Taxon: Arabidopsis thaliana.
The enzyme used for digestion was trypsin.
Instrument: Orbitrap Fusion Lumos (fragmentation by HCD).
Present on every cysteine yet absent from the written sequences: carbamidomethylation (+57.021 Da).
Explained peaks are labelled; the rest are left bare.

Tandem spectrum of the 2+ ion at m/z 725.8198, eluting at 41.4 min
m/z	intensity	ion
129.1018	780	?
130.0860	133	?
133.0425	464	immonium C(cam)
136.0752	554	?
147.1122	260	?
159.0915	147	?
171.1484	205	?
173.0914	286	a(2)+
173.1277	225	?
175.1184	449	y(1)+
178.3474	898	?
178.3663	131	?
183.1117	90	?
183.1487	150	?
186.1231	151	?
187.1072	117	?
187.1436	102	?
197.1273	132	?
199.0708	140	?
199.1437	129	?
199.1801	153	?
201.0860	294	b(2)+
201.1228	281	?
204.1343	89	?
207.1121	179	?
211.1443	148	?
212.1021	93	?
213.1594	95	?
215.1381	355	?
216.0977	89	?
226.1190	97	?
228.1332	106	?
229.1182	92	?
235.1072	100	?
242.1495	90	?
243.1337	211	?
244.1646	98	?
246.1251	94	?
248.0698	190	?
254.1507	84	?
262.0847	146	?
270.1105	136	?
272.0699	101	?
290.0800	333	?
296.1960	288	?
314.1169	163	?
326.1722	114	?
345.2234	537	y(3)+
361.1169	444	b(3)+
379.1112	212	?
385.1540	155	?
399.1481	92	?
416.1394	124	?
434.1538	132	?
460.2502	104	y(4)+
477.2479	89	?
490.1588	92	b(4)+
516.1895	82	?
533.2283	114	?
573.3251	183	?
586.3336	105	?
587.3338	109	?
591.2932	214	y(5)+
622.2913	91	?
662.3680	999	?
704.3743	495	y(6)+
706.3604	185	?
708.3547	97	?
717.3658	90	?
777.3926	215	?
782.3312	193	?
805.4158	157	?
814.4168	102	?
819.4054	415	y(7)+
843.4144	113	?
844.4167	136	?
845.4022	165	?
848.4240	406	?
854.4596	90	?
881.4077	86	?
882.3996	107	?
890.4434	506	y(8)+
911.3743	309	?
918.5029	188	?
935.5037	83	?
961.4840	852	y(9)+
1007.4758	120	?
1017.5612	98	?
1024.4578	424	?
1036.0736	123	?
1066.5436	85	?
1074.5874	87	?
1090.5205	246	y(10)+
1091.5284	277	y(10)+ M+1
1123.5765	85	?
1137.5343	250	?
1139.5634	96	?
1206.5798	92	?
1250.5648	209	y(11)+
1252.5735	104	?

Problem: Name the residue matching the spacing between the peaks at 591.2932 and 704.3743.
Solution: It works out to 113.0811, which fits leucine or isoleucine (L/I) (residue mass 113.0841).

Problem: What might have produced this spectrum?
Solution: AECEAADLMDGLR
Assignment confidence: confident